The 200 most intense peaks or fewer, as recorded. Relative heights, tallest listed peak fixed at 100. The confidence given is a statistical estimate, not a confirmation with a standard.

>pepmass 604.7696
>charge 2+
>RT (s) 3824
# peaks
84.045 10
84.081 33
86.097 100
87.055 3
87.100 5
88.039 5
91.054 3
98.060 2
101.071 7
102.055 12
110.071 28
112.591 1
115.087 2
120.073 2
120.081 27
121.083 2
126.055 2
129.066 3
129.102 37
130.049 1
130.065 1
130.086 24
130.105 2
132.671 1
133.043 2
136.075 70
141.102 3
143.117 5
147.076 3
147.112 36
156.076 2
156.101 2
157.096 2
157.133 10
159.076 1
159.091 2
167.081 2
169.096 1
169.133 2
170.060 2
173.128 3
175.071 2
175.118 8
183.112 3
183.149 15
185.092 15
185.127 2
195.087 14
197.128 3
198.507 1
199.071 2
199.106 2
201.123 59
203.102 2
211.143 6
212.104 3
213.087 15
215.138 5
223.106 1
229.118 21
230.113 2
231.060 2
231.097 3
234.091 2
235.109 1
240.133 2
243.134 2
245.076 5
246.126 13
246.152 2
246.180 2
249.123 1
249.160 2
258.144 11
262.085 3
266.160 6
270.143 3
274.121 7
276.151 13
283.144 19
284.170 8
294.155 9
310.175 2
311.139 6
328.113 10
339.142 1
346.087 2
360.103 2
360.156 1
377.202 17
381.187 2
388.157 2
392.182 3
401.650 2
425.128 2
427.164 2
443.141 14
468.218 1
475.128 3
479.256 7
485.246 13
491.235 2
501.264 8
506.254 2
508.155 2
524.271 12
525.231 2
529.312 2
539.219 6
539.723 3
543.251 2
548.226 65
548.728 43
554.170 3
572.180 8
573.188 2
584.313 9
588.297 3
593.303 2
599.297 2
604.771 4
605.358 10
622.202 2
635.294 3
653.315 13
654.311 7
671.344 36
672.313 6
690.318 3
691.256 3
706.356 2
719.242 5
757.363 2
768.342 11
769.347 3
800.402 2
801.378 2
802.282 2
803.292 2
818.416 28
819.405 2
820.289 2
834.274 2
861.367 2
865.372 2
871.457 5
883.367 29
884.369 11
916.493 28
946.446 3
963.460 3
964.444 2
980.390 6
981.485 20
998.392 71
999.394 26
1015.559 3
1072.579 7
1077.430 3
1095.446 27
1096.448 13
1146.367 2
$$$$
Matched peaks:
147.112 y1 +K
377.202 y3 +TE
524.271 y4 +F
653.315 y5 +E
768.342 y6 +D
883.367 y7 +D
998.392 y8 +D
1095.446 y9 +P
548.226 y9(2+)
211.143 b2 +LP
129.102 y1-H2O
130.086 y1-NH3
258.144 y2-H2O
506.254 y4-H2O
980.390 y8-H2O
1077.430 y9-H2O
539.219 y9-H2O(2+)
183.149 a2
604.771 precursor(2+)
185.092 internal PD-CO
203.102 internal TE-CO
213.087 internal PD
231.060 internal DD
231.097 internal TE
245.076 internal DE
249.123 internal FT
328.113 internal PDD
346.087 internal DDD
360.103 internal DDE
443.141 internal PDDD
475.128 internal DDDE
572.180 internal PDDDE
84.045 imm. E-H2O
84.081 imm. K-NH3
86.097 imm. L/I
88.039 imm. D
102.055 imm. E
120.081 imm. F
87.100 imm. L/I M+1
121.083 imm. F M+1
539.723 y9-H2O(2+) M+1
548.728 y9(2+) M+1
573.188 internal PDDDE M+1
769.347 y6 M+1
884.369 y7 M+1
999.394 y8 M+1
1096.448 y9 M+1
Likeliest peptide: LPDDDEFTEK
Posterior probability: 0.99
Also possible: n/a
PTMs: none; Monoisotopic mass: 1207.5245 Da; Mass error: +0.2 ppm; Intensity explained: 54%; Protein match: Guanylate cyclase (MEDL_20073, A0A8S3RGD5); Order not shown by the fragments: T8-E9

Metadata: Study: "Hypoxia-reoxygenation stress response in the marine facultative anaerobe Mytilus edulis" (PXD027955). Sample origin: Mytilus edulis. Digestion enzyme: trypsin. MS instrument: Q Exactive.